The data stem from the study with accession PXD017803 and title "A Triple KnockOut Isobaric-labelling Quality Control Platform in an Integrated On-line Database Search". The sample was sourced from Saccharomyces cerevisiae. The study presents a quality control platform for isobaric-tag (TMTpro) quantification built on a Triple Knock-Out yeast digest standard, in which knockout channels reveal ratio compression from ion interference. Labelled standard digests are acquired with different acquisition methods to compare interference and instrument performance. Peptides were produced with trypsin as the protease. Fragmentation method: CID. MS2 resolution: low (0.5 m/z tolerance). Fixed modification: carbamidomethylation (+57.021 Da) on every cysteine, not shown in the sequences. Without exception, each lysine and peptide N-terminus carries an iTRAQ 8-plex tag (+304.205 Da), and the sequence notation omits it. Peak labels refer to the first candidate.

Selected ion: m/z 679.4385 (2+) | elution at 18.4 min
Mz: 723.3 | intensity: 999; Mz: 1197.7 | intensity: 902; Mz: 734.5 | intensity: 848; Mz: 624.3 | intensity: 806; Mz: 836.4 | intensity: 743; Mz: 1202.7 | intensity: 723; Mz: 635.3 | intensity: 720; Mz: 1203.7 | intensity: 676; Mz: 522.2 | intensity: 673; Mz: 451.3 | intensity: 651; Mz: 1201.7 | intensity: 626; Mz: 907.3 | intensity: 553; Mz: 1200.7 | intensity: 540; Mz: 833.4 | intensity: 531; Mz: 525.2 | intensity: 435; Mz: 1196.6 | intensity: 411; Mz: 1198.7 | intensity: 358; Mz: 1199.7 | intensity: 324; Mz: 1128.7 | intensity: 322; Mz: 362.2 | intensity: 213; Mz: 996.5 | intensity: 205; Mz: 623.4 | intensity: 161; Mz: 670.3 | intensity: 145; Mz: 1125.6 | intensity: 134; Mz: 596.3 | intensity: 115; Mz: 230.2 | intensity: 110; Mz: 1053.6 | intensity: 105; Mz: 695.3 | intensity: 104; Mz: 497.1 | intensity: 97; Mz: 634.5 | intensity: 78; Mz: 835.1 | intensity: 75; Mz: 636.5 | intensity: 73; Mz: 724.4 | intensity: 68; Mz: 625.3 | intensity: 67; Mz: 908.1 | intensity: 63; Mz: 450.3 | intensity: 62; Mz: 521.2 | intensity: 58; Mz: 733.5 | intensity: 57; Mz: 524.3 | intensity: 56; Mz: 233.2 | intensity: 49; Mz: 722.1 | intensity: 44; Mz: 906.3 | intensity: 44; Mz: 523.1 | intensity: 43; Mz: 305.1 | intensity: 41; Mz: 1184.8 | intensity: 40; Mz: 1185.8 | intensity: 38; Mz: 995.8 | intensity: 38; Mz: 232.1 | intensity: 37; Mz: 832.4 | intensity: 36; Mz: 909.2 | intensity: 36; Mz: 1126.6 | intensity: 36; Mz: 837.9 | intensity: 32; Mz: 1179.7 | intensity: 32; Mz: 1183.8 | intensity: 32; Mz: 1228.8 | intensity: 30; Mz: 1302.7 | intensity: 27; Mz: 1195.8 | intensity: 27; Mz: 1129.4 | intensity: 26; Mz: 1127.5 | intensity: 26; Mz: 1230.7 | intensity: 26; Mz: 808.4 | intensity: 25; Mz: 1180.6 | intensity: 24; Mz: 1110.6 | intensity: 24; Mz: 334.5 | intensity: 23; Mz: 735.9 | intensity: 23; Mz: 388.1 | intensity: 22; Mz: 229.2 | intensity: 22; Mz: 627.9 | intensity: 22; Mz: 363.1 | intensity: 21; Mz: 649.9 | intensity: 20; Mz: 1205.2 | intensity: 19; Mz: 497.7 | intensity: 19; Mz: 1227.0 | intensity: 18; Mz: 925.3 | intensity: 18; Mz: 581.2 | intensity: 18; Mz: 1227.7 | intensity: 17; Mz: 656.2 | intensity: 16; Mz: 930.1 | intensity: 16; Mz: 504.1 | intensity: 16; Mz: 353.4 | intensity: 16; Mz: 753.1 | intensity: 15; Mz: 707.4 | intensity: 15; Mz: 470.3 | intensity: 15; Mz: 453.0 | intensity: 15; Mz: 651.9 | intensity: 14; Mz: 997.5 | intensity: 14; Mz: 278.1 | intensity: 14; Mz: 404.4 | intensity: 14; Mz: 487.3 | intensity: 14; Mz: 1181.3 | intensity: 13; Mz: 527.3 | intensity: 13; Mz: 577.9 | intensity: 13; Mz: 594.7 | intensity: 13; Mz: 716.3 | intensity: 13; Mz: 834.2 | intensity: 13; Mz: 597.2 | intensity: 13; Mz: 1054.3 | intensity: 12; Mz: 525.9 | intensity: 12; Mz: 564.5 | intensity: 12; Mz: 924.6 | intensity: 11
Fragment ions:
451.3: y1
522.2: y2
635.3: y3
734.5: y4
833.4: y5
996.5: y6
362.2: b1
525.2: b2
624.3: b3
723.3: b4
836.4: b5
907.3: b6
497.1: a2
596.3: a3
695.3: a4
808.4: a5
670.3: precursor-H2O^2
363.1: b1+i
523.1: y2+i
625.3: b3+i
724.4: b4+i
997.5: y6+i
Putative peptide: GYVVLAK
Certainty: very high
PTMs: only the fixed ones | Molecular formula: C50[13C]14H108N14[15N]2O15 | Precursor mass error: +2.5 ppm | Intensity explained: 53% | Taxon: Saccharomyces cerevisiae | Neutral mass: 1356.862 Da